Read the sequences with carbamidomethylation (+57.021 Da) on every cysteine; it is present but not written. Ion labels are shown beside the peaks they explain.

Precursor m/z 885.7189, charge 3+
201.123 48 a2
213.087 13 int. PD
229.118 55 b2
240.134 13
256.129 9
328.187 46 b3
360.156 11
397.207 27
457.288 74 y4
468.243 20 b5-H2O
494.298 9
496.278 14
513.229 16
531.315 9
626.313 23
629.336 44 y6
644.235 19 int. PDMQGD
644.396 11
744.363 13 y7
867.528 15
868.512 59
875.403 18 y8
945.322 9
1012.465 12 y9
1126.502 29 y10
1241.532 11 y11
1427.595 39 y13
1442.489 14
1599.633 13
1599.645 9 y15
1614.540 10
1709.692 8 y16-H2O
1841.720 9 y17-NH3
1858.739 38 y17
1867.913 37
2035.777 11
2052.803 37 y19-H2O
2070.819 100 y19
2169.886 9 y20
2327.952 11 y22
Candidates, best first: {"DLVASVPDMQGDGEDNHMDGDKGPR": 0.99}
PTMs: none
Molecular formula: C106H167N33O43S2
Calculated mass: 2654.1337 Da
Mass error: +0.4 ppm
Explained intensity: 68%
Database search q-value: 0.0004
Order not fixed by the main ion series: D1-L2, A4-S5, P7-D8, M9-Q10, G11-D12, G13-E14, G20-D21, K22-R25

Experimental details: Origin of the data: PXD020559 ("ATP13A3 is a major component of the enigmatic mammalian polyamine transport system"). The sample material stems from Cricetulus griseus. For digestion, trypsin was used. Instrument = Q Exactive HF. Note that fragments of known charge are reported as if singly charged.